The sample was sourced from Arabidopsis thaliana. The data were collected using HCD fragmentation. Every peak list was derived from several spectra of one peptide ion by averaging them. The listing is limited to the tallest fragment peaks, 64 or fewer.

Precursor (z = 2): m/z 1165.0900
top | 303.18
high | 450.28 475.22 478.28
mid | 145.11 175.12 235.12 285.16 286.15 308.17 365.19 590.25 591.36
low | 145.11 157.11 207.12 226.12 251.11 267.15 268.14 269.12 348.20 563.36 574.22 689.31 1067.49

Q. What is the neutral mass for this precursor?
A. The calculation (m/z − 1.00728) × 2 returns 2328.165 Da.

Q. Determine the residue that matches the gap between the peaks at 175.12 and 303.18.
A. Subtraction gives 128.06, which matches the residue mass of glutamine (Q) (128.06).

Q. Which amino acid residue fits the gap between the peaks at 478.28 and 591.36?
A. The difference is 113.08, which corresponds to leucine or isoleucine (L/I), residue mass 113.08.

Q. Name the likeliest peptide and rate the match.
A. (+144.10)-YGLLC(+57.02)GSDGLPHLIVN(+0.98)GDQR, high, 99%

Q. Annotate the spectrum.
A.
- 175.12: y1
- 303.18: y2
- 475.22: y4
- 590.25: y5
- 689.31: y6
- 308.17: b1
- 365.19: b2
- 478.28: b3
- 591.36: b4
- 1067.49: b9
- 157.11: y1-H2O
- 285.16: y2-H2O
- 286.15: y2-NH3
- 450.28: a3
- 563.36: a4
- 207.12: internal PH-CO
- 235.12: internal PH
- 348.20: internal LPH
- 145.11: whole tag

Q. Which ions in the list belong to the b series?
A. b1, b2, b3, b4 and b9.

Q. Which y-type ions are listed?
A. y1, y2, y4, y5 and y6.